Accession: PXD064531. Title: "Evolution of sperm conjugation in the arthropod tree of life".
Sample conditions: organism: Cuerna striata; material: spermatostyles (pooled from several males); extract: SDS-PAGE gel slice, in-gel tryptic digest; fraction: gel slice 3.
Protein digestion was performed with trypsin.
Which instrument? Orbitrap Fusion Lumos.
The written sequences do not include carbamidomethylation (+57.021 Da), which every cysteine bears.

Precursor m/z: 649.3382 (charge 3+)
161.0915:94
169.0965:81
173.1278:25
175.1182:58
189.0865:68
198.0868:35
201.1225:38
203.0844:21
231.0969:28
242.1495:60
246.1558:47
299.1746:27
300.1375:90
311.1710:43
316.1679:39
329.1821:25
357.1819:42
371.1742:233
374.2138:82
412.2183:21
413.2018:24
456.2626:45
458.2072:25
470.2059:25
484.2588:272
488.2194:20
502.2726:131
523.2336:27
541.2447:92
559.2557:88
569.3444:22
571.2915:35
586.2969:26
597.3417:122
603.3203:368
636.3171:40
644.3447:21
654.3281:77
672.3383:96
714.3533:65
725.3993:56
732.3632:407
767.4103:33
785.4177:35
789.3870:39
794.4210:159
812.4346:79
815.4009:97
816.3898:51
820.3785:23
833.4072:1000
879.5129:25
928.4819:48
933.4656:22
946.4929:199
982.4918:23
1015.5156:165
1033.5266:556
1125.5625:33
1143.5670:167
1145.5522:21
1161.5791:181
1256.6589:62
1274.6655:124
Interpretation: TSPAMAILQSLTETQQAR
Certainty: 99%
Modifications: none
Molecular formula: C81H140N24O29S
Share of listed intensity explained: 87%
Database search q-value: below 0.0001
From protein: Uncharacterized protein (g.26822, A0A1B6FZ66)
Measured neutral mass: 1944.993 Da
Labelled peaks: 161.0915: a2, 169.0965: int(PA), 173.1278: int(SL-CO), 175.1182: y1, 189.0865: b2, 201.1225: int(SL), 203.0844: int(AM), 231.0969: int(TE), 242.1495: int(LQ), 246.1558: y2, 300.1375: int(PAM), 311.1710: int(LQS-H2O), 316.1679: int(MAI), 329.1821: int(LQS), 371.1742: int(PAMA), 374.2138: y3, 470.2059: b5-H2O, 484.2588: y4-H2O, 488.2194: b5, 502.2726: y4, 541.2447: b6-H2O, 559.2557: b6, 586.2969: y5-NH3, 597.3417: int(PAMAIL), 603.3203: y5, 644.3447: a7, 654.3281: b7-H2O, 672.3383: b7, 714.3533: y6-H2O, 732.3632: y6, 767.4103: b8-H2O, 785.4177: b8, 815.4009: y7-H2O, 816.3898: y7-NH3, 833.4072: y7, 928.4819: y8-H2O, 946.4929: y8, 1015.5156: y9-H2O, 1033.5266: y9, 1143.5670: y10-H2O, 1161.5791: y10, 1256.6589: y11-H2O, 1274.6655: y11